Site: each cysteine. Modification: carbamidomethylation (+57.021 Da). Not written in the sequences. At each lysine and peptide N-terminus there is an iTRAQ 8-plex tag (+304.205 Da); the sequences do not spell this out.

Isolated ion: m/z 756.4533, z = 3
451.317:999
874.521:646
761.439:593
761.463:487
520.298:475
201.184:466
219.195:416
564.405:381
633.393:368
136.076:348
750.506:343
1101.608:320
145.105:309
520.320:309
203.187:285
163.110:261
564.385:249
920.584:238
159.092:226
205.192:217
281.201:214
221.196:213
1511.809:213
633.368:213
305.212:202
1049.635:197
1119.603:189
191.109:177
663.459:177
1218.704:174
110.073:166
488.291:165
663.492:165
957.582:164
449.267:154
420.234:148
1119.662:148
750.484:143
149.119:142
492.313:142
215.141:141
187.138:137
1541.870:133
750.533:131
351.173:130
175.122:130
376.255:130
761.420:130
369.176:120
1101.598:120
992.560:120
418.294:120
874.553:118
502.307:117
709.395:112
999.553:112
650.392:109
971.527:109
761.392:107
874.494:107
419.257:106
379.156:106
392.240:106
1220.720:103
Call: SGALQLTSGVEGLSVLK
Confidence: 99%
PTMs: only the fixed ones; Elemental formula: C86[13C]14H175N25[15N]2O31; Precursor mass error: +1.0 ppm; Share of listed intensity explained: 39%; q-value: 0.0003; Measured neutral mass: 2266.338 Da; Residues whose order the peaks leave open: T7-G9, E11-L13
Fragment annotation:
305.21	cleaved tag
392.24	b1
449.27	b2
451.32	y1
492.31	a3
520.30	b3
564.41	y2
633.39	b4
663.46	y3
750.51	y4
761.44	b5
874.52	b6
957.58	b7-H2O
1049.64	y7
1101.61	b9-H2O
1119.60	b9
1218.70	b10

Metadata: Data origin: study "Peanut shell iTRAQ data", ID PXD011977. Species of origin: Arachis hypogaea. Experimental condition: run type: fraction series; material: shell; extract: high-pH reversed-phase peptide fraction; itraq channels: mixed treatment conditions. Enzyme: trypsin. The peptides were measured on TripleTOF 5600.